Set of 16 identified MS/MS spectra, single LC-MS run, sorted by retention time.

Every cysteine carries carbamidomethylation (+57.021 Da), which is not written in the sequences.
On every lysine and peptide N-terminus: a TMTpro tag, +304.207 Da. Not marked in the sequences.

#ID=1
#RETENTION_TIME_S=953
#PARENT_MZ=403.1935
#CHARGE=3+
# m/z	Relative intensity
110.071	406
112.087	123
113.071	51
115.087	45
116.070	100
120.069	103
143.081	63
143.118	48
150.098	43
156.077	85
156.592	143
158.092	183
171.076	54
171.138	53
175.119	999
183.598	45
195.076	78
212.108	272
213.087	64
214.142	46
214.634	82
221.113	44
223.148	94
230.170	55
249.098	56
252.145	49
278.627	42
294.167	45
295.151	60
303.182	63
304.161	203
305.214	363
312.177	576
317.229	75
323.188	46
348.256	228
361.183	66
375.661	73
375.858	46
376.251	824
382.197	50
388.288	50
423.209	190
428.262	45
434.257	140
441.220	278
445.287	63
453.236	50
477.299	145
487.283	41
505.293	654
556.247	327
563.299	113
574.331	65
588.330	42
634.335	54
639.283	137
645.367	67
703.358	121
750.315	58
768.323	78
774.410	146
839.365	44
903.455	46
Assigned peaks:
y1: 175.119
y2: 312.177
y2(2+): 156.592
y3: 441.220
y3(2+): 221.113
y4: 556.247
y4(2+): 278.627
b1: 376.251
b2: 505.293
y1-NH3: 158.092
y2-H2O: 294.167
y2-NH3: 295.151
y3-H2O: 423.209
y3-H2O(2+): 212.108
y5-CH4SO: 639.283
y6-CH4SO: 768.323
b2-H2O: 487.283
b3-CH4SO: 588.330
b4-CH4SO: 703.358
a1: 348.256
a2: 477.299
immonium H: 110.071
immonium R-NH3: 112.087
whole tag: 305.214
Candidate: AEM[Oxidation]DEHR
Match confidence: confident
Modifications: oxidation on M3
Precursor neutral mass: 1206.559 Da
Stretches of unproven order: none

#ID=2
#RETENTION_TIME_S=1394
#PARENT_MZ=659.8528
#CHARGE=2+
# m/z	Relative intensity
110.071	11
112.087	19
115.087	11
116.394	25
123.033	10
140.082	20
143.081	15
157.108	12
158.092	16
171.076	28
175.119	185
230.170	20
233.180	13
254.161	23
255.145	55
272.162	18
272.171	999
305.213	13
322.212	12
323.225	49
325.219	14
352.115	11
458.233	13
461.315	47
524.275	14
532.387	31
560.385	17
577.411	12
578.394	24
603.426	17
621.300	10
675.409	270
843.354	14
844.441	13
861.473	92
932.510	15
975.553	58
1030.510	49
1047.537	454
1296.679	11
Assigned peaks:
y1: 175.119
y2: 272.171
y4: 458.233
b1: 461.315
b2: 560.385
b3: 675.409
b5: 861.473
b6: 932.510
b7: 1047.537
b7(2+): 524.275
y1-H2O: 157.108
y1-NH3: 158.092
y2-H2O: 254.161
y2-NH3: 255.145
b5-NH3: 844.441
b7-NH3: 1030.510
a2: 532.387
immonium R-NH3: 112.087
whole tag: 305.213
Candidate: RVDADADPR
Match confidence: confident
Modifications: only the fixed ones
Precursor neutral mass: 1317.691 Da
Stretches of unproven order: A4-D5

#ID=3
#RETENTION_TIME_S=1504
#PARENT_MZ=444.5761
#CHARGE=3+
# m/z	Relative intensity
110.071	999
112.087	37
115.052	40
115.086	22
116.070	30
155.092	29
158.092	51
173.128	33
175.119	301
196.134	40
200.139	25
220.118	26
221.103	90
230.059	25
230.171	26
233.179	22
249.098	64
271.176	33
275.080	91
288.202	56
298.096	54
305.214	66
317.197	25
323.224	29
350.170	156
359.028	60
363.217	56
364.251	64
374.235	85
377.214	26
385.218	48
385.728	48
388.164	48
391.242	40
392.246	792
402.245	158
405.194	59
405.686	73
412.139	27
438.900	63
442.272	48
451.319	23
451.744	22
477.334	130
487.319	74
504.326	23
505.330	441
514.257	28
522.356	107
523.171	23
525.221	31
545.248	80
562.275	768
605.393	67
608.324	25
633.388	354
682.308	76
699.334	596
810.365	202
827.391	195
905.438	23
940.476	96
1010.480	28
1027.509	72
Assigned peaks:
y1: 175.119
y2: 288.202
y3: 402.245
y4: 562.275
y5: 699.334
y5(2+): 350.170
y6: 827.391
y7: 940.476
b1: 392.246
b2: 505.330
b3: 633.388
b4(2+): 385.728
y1-NH3: 158.092
y2-NH3: 271.176
y3-NH3: 385.218
y4-NH3: 545.248
y5-NH3: 682.308
y6-NH3: 810.365
y6-NH3(2+): 405.686
b2-H2O: 487.319
b4-NH3(2+): 377.214
a1: 364.251
a2: 477.334
a3: 605.393
parent-NH3(3+): 438.900
CN internal: 275.080
HC internal: 298.096
CNI internal: 388.164
HCN internal: 412.139
HCNI internal: 525.221
immonium H: 110.071
immonium R-NH3: 112.087
whole tag: 305.214
Candidate: SIQHCNIR
Match confidence: confident
Modifications: only the fixed ones
Precursor neutral mass: 1330.706 Da
Stretches of unproven order: none

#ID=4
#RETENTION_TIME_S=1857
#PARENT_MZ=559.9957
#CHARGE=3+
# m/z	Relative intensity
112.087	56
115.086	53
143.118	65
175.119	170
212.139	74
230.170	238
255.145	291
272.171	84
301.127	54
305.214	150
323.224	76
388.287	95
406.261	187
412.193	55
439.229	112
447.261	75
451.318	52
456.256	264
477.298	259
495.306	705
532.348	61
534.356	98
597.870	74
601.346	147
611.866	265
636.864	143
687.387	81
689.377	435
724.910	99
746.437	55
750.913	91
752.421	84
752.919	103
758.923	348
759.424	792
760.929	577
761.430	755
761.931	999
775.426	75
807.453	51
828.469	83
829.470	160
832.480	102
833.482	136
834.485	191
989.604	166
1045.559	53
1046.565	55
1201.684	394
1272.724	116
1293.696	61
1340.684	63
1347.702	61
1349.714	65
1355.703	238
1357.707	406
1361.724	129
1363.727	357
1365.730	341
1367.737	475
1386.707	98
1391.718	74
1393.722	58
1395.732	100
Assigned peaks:
y1: 175.119
y2: 272.171
y4: 456.256
y6: 989.604
y6(2+): 495.306
y8: 1201.684
y8(2+): 601.346
y9: 1272.724
y9(2+): 636.864
b1: 406.261
b2: 477.298
b4: 689.377
b6(2+): 611.866
y2-NH3: 255.145
y4-NH3: 439.229
PDTK internal: 746.437
immonium R-NH3: 112.087
whole tag: 305.214
Candidate: TAPDTKPSPR
Match confidence: confident
Modifications: only the fixed ones
Precursor neutral mass: 1676.965 Da
Stretches of unproven order: P3-D4, T5-K6, P7-S8

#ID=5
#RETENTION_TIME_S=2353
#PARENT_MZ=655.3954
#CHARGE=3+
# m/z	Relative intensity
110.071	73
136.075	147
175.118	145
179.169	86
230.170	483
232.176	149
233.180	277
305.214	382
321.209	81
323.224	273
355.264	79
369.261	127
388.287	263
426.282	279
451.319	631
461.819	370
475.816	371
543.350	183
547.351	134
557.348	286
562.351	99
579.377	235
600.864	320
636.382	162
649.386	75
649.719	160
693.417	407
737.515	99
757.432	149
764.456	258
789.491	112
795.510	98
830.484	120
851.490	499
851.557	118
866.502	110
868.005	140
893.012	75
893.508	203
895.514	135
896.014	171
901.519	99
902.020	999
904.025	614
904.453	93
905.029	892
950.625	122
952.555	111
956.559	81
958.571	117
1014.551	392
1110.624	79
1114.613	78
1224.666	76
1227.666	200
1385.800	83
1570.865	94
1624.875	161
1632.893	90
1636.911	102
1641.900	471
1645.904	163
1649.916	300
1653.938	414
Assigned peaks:
y1: 451.319
y2: 579.377
y3: 693.417
y4: 764.456
y5: 851.490
y6: 1014.551
y8: 1227.666
b1: 737.515
b1(2+): 369.261
b2: 851.557
b2(2+): 426.282
b3: 950.625
b3(2+): 475.816
b4(2+): 557.348
b5(2+): 600.864
b6(2+): 636.382
b7: 1385.800
b8(2+): 757.432
y2-NH3: 562.351
parent-H2O(3+): 649.386
parent-NH3(3+): 649.719
immonium Y: 136.075
whole tag: 305.214
Candidate: KNVYSANQK
Match confidence: confident
Modifications: only the fixed ones
Precursor neutral mass: 1963.164 Da
Stretches of unproven order: none

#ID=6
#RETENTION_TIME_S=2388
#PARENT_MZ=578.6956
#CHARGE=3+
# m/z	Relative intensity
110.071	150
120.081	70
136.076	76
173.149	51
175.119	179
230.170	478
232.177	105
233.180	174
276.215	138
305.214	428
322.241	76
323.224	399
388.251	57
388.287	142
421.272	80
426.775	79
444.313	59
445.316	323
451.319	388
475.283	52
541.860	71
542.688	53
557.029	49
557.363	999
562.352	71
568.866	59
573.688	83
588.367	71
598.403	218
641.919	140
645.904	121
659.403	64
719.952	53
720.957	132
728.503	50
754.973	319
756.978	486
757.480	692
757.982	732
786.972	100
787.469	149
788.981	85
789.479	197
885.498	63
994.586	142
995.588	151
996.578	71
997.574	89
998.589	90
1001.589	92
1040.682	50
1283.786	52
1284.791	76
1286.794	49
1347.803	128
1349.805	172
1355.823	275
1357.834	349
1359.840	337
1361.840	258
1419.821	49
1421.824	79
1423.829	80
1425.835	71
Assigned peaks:
y1: 451.319
y4(2+): 541.860
y5(2+): 598.403
y6(2+): 641.919
b2-CH4SO: 475.283
b3-CH4SO: 588.367
b4-CH4SO: 659.403
parent-CH4SO(3+): 557.363
whole tag: 305.214
Candidate: M[Oxidation]SLAQKK
Match confidence: fairly confident
Modifications: oxidation on M1
Precursor neutral mass: 1733.065 Da
Stretches of unproven order: A4-K6

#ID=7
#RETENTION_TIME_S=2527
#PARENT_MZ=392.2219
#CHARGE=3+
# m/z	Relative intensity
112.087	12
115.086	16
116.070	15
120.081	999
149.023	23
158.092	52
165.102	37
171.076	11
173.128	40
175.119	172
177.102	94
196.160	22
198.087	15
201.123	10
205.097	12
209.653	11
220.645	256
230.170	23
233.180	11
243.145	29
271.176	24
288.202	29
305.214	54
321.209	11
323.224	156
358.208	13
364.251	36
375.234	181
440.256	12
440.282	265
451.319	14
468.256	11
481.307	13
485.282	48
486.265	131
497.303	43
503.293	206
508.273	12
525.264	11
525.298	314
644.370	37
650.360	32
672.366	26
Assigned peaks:
y1: 175.119
y2: 288.202
y3: 375.234
y4: 503.293
y5: 650.360
b2: 525.298
b3: 672.366
y1-NH3: 158.092
y2-NH3: 271.176
y3-NH3: 358.208
y4-H2O: 485.282
y4-NH3: 486.265
y4-H2O(2+): 243.145
a1: 440.282
a2: 497.303
a3: 644.370
SL-CO internal: 173.128
GF-CO internal: 177.102
SL internal: 201.123
GF internal: 205.097
immonium R-NH3: 112.087
immonium F: 120.081
whole tag: 305.214
Candidate: YGFQSLR
Match confidence: fairly confident
Modifications: only the fixed ones
Precursor neutral mass: 1173.644 Da
Stretches of unproven order: Y1-G2

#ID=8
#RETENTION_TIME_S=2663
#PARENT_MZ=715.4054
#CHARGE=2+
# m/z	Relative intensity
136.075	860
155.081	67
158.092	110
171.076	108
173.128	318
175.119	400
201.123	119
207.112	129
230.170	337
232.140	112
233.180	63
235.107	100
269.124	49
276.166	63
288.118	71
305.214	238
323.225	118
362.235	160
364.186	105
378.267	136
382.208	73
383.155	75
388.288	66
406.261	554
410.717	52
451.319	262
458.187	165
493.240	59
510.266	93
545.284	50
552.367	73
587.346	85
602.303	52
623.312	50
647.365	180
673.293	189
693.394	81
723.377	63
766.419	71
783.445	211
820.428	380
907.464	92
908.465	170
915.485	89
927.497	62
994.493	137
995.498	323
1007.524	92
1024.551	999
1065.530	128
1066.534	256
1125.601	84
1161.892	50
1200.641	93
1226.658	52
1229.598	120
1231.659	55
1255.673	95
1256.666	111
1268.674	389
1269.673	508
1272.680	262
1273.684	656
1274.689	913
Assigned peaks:
y1: 175.119
y7: 783.445
y9: 927.497
y10: 1024.551
b1: 406.261
b4: 647.365
b7: 915.485
y1-NH3: 158.092
y7-NH3: 766.419
y10-NH3: 1007.524
a1: 378.267
PGN internal: 269.124
PGNL internal: 382.208
PGNLQ internal: 510.266
whole tag: 305.214
Candidate: TPGSPGNLQVR
Match confidence: confident
Modifications: only the fixed ones
Precursor neutral mass: 1428.796 Da
Stretches of unproven order: G3-S4, P5-N7, L8-V10

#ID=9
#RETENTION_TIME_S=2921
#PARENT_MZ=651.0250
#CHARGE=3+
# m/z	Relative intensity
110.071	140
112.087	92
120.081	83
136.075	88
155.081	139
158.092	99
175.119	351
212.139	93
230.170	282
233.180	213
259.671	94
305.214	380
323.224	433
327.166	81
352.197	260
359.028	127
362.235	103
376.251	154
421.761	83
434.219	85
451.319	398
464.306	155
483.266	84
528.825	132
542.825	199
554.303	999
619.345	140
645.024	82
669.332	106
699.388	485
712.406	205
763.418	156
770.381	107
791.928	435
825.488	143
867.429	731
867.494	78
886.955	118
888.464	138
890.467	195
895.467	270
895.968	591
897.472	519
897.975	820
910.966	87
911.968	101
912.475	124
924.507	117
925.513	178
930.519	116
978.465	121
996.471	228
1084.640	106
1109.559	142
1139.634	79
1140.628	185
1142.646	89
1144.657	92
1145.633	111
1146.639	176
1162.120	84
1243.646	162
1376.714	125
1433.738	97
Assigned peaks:
y1: 175.119
y5: 483.266
y6: 554.303
y7: 669.332
y8: 770.381
y9: 867.429
y9(2+): 434.219
y10: 996.471
y11: 1109.559
y14: 1376.714
y15: 1433.738
b1: 362.235
b2(2+): 259.671
b6(2+): 421.761
b8: 1084.640
b8(2+): 542.825
b11(2+): 699.388
b13(2+): 763.418
b14(2+): 791.928
y1-NH3: 158.092
y3-NH3: 352.197
y10-H2O: 978.465
b5-NH3: 712.406
b6-NH3: 825.488
parent-H2O(3+): 645.024
GP internal: 155.081
immonium R-NH3: 112.087
whole tag: 305.214
Candidate: GRGPGLLEPTDAGGPPR
Match confidence: confident
Modifications: only the fixed ones
Precursor neutral mass: 1950.053 Da
Stretches of unproven order: P4-L6

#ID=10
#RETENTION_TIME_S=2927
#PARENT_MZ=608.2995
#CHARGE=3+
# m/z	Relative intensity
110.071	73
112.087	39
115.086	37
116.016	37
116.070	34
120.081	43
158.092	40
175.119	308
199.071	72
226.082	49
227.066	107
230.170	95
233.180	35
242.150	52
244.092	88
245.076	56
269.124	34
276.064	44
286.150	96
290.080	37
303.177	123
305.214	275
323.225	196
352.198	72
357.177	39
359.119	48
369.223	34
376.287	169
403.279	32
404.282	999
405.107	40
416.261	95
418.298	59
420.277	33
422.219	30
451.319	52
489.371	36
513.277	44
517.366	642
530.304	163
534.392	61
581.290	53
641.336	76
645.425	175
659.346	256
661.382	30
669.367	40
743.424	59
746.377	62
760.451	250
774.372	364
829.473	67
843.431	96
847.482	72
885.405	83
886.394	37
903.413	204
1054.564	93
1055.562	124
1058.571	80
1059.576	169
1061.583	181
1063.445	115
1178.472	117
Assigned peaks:
y1: 175.119
y2: 303.177
y3: 416.261
y4: 530.304
y5: 659.346
y6: 774.372
y7: 903.413
y8: 1063.445
y9: 1178.472
b1: 404.282
b2: 517.366
b3: 645.425
b4: 760.451
y1-NH3: 158.092
y2-NH3: 286.150
y4-NH3: 513.277
y5-H2O: 641.336
y7-H2O: 885.405
y7-NH3: 886.394
b4-NH3: 743.424
a1: 376.287
a2: 489.371
ED-H2O internal: 227.066
IQ internal: 242.150
QD internal: 244.092
ED internal: 245.076
DC internal: 276.064
CE internal: 290.080
IQD internal: 357.177
DEN internal: 359.119
DCE internal: 405.107
immonium R-NH3: 112.087
whole tag: 305.214
Candidate: VIQDCEDENIQR
Match confidence: confident
Modifications: only the fixed ones
Precursor neutral mass: 1821.877 Da
Stretches of unproven order: none

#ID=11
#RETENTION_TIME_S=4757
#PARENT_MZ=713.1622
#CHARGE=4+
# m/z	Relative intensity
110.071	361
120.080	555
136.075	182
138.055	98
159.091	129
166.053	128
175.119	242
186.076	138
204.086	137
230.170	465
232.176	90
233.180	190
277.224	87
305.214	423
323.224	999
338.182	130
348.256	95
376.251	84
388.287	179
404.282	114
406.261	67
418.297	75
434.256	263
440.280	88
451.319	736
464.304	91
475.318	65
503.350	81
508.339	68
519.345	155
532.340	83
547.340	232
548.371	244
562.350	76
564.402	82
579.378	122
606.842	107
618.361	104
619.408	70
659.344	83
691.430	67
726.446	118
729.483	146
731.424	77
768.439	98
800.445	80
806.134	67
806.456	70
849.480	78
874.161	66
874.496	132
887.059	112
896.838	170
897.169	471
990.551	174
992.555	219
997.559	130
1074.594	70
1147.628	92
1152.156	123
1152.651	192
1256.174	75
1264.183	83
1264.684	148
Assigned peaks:
y1: 451.319
y2: 579.378
y3: 726.446
y6: 997.559
y15(2+): 1152.156
y15(3+): 768.439
y16(3+): 806.134
b1: 434.256
b2: 547.340
b4: 731.424
b11(3+): 618.361
b16(3+): 800.445
y2-NH3: 562.350
a1: 406.261
a2: 519.345
immonium F: 120.080
whole tag: 305.214
y15(2+) isotope: 1152.651
Candidate: ELPSFLGKRTDEAAFQK
Match confidence: fairly confident
Modifications: only the fixed ones
Precursor neutral mass: 2848.620 Da
Stretches of unproven order: P3-S4, F5-D11, E12-A14

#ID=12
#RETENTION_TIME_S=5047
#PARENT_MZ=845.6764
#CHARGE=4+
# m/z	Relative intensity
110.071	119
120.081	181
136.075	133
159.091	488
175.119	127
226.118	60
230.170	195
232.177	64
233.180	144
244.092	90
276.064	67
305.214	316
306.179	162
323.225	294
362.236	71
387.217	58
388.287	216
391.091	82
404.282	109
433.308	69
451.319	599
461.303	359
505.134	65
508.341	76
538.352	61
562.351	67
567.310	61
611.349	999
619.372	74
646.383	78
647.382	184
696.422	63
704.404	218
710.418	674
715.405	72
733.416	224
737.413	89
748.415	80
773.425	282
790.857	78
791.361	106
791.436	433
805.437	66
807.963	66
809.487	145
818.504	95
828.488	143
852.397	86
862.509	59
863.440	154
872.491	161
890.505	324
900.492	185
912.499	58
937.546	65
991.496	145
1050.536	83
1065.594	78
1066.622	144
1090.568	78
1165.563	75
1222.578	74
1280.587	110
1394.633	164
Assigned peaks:
y1: 451.319
y2: 611.349
y2(2+): 306.179
y3: 710.418
y4: 809.487
y5: 937.546
y10(2+): 900.492
b1: 362.236
b2: 461.303
b3: 647.382
b4: 704.404
b5: 791.436
b6: 890.505
b7: 1050.536
b8: 1165.563
b9: 1280.587
b10: 1394.633
b5-H2O: 773.425
b6-H2O: 872.491
a2: 433.308
a6: 862.509
DQ internal: 244.092
CD internal: 276.064
CDD internal: 391.091
CDDN internal: 505.134
EK internal: 562.351
GEK internal: 619.372
GEKE internal: 748.415
KEDQ internal: 805.437
immonium W: 159.091
whole tag: 305.214
Candidate: GVWGSVCDDNWGEKEDQVVCK
Match confidence: confident
Modifications: only the fixed ones
Precursor neutral mass: 3378.676 Da
Stretches of unproven order: G12-D16

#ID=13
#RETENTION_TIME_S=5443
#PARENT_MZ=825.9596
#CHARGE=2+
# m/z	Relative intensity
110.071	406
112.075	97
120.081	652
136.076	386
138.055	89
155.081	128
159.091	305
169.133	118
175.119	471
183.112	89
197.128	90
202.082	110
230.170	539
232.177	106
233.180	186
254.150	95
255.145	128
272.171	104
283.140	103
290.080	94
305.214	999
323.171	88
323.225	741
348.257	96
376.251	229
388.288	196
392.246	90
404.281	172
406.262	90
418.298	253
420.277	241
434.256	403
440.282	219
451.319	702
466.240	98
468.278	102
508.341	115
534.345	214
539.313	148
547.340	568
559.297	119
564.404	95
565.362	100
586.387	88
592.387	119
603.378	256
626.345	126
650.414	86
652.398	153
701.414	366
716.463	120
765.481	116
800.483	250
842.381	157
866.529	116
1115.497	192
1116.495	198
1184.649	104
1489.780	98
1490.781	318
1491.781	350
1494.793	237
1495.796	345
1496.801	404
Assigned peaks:
y1: 175.119
y2: 272.171
y4: 559.297
b1: 468.278
b2: 539.313
b3: 652.398
b4: 765.481
b5: 866.529
y2-NH3: 255.145
a1: 440.282
immonium Y: 136.076
immonium W: 159.091
whole tag: 305.214
Candidate: YAILTPETWPR
Match confidence: confident
Modifications: only the fixed ones
Precursor neutral mass: 1649.905 Da
Stretches of unproven order: P6-E7, T8-W9

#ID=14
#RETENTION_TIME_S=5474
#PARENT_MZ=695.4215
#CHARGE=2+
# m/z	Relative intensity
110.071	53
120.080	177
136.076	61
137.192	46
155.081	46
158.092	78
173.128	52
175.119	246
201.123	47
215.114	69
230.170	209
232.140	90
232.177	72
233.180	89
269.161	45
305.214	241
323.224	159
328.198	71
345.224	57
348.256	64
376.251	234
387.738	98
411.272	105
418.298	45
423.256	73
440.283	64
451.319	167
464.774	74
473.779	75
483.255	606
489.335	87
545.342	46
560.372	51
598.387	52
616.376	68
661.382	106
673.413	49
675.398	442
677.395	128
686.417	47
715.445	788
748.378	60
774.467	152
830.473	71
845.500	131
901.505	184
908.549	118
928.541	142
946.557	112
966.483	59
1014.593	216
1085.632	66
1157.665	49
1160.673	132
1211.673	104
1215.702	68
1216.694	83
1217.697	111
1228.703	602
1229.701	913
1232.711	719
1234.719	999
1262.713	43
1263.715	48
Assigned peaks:
y1: 175.119
y2: 232.140
y3: 345.224
y5: 545.342
y6: 616.376
y7: 715.445
y8: 830.473
y9: 901.505
y10: 1014.593
b1: 376.251
b2: 489.335
b3: 560.372
b4: 675.398
b5: 774.467
b6: 845.500
b7: 946.557
y1-NH3: 158.092
y2-NH3: 215.114
y3-NH3: 328.198
b7-H2O: 928.541
a1: 348.256
parent-H2O(2+): 686.417
whole tag: 305.214
Candidate: ALADVATVLGR
Match confidence: confident
Modifications: only the fixed ones
Precursor neutral mass: 1388.828 Da
Stretches of unproven order: none

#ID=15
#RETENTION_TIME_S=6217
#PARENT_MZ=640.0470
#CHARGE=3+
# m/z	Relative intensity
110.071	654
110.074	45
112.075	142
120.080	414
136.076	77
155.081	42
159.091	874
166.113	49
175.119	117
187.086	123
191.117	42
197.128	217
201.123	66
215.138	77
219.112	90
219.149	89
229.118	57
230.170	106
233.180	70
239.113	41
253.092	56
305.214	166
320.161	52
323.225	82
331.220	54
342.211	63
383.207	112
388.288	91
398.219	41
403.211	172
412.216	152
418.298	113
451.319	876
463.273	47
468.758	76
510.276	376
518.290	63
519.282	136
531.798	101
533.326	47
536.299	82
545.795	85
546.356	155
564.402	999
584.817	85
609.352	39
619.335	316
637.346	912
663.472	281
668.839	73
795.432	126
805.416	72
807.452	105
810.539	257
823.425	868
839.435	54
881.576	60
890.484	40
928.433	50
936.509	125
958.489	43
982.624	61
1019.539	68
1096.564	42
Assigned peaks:
y1: 451.319
y2: 564.402
y3: 663.472
y4: 810.539
y5: 881.576
y6: 982.624
b3: 536.299
b4: 637.346
b5: 823.425
b6: 936.509
b3-H2O: 518.290
b4-H2O: 619.335
b5-H2O: 805.416
b7-H2O: 1019.539
a4: 609.352
a5: 795.432
AF-CO internal: 191.117
LT-H2O internal: 197.128
LT internal: 215.138
AF internal: 219.112
TAF internal: 320.161
immonium F: 120.080
immonium W: 159.091
whole tag: 305.214
Candidate: GSSTWLTAFVLK
Match confidence: confident
Modifications: only the fixed ones
Precursor neutral mass: 1917.119 Da
Stretches of unproven order: G1-S3

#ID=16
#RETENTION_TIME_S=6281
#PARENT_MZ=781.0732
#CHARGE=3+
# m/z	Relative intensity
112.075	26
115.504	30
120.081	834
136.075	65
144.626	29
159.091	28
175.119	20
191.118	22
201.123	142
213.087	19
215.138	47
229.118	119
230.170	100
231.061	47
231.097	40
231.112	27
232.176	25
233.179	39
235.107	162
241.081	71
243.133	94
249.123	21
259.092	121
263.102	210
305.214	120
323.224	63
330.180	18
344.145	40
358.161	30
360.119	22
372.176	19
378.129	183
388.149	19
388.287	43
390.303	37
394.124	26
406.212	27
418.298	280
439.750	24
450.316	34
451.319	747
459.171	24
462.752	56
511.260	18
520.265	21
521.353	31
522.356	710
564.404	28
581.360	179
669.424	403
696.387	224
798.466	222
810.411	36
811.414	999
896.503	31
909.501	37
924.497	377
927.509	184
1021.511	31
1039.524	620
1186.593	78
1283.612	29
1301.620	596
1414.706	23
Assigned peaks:
y1: 451.319
y2: 522.356
y3: 669.424
y4: 798.466
y5: 927.509
b1: 418.298
b2: 581.360
b3: 696.387
b4: 811.414
b5: 924.497
b6: 1039.524
b7: 1186.593
b8: 1301.620
b9: 1414.706
y5-H2O: 909.501
b6-H2O: 1021.511
b8-H2O: 1283.612
a1: 390.303
a5: 896.503
DI-CO internal: 201.123
IE-CO internal: 215.138
DI internal: 229.118
DD internal: 231.061
EE-CO internal: 231.097
DF-CO internal: 235.107
EE-H2O internal: 241.081
IE internal: 243.133
EE internal: 259.092
DF internal: 263.102
DDI internal: 344.145
DIE internal: 358.161
IEE internal: 372.176
DFD internal: 378.129
YDD internal: 394.124
DDID internal: 459.171
immonium F: 120.081
immonium Y: 136.075
whole tag: 305.214
Candidate: LYDDIDFDIEEFAK
Match confidence: confident
Modifications: only the fixed ones
Precursor neutral mass: 2340.198 Da
Stretches of unproven order: none

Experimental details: The sample is from Homo sapiens. The protease here was trypsin. Mass spectrometer Orbitrap Exploris 480, fragmentation HCD.